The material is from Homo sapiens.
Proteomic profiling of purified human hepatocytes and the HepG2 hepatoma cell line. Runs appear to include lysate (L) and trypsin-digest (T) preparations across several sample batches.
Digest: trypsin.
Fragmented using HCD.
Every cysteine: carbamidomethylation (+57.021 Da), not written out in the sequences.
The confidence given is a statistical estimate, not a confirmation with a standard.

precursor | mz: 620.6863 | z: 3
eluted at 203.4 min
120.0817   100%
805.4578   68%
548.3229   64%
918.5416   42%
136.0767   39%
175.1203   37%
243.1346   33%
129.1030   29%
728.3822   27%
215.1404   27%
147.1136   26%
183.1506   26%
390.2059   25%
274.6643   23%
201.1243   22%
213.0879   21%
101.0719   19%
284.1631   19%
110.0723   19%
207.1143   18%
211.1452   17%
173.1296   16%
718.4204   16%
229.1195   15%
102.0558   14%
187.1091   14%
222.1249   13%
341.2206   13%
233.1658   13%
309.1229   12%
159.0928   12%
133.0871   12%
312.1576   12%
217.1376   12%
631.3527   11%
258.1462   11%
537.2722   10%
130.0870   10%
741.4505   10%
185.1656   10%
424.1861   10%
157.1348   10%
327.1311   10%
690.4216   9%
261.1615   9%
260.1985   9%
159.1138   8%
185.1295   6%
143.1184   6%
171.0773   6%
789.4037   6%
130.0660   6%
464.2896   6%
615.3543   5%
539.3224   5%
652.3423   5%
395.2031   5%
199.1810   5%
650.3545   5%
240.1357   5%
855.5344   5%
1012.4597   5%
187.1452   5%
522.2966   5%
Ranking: {"LEFIQPN[+0.9840]VISGIPIYR": 0.98}
Molecular formula: C88H138N20O24
Calculated monoisotopic mass: 1859.0193 Da
Error: +9.6 ppm
Matched intensity: 62%
Bond coverage: 8 of 15
Protein match: 2-oxoisovalerate dehydrogenase subunit alpha, mitochondrial (BCKDHA, P12694)
Order not fixed by the main ion series: L1-E2, I4-Q5, P6-V8, G11-I12, P13-Y15
Assignments: y1 (175.1203) | y4 (548.3229) | y4 2+ (274.6643) | y6 (718.4204) | y7 (805.4578) | y8 (918.5416) | y11 2+ (615.3543) | b2 (243.1346) | b3 (390.2059) | b5 (631.3527) | a2 (215.1404) | int IS-CO (173.1296) | int IP-CO (183.1506) | int IS (201.1243) | int IP (211.1452) | int PN[+0.9840] (213.0879) | int FI-CO (233.1658) | int ISG-H2O (240.1357) | int ISG (258.1462) | int FI (261.1615) | int PN[+0.9840]V (312.1576) | immonium Q (101.0719) | immonium E (102.0558) | immonium F (120.0817) | immonium Y (136.0767)